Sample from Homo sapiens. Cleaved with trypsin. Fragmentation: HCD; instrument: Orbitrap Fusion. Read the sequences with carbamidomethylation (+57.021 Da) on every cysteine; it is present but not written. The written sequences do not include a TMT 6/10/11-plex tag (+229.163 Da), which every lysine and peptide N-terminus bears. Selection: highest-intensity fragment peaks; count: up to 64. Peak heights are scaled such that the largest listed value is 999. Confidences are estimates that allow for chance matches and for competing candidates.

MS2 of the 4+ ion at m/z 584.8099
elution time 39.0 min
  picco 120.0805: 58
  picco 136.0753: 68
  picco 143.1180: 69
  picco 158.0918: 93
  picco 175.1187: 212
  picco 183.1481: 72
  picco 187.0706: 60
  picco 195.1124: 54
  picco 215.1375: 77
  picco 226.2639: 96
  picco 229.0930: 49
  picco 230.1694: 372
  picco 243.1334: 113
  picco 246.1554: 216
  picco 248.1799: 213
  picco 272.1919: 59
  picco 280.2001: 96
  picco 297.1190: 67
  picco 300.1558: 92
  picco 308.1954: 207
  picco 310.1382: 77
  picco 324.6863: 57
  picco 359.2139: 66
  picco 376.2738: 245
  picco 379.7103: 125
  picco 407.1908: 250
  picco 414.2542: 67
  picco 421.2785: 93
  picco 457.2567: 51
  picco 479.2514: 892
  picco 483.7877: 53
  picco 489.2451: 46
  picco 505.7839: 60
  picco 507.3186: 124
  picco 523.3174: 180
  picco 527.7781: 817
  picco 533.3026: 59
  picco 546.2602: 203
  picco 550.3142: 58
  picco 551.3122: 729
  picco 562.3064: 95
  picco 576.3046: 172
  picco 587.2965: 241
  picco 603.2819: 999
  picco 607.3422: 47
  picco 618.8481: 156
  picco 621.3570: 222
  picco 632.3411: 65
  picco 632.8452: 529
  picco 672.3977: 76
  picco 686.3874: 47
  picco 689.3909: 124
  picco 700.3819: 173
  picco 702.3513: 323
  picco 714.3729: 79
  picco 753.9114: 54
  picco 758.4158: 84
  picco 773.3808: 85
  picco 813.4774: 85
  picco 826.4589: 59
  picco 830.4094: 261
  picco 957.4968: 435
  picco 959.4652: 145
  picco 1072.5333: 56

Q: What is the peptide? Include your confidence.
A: PSHPPPDPPILEGAVGGNEAR (almost certain)

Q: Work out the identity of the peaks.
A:
603.28: y6
479.25: b7(2+)
527.78: b8(2+)
551.31: b3
632.85: b10(2+)
957.50: b7
230.17: intact tag
702.35: y7
830.41: y9
407.19: y9-NH3(2+)
246.16: y2
175.12: y1
308.20: int. PPI
546.26: y5
523.32: a3
576.30: b9(2+)
689.39: b11(2+)
243.13: int. LE
158.09: y1-NH3
421.28: int. PPIL
300.16: int. LEG
773.38: y8
310.14: int. PPD
215.14: int. LE-CO
414.25: b2
187.07: int. EG
533.30: b3-H2O
324.69: b4(2+)
1072.53: y11
753.91: b12(2+)
195.11: int. PP
229.09: int. GGN
607.34: int. PPILEG
489.25: y4

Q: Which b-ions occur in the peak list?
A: b2, b3, b4, b7, b8, b9, b10, b11 and b12.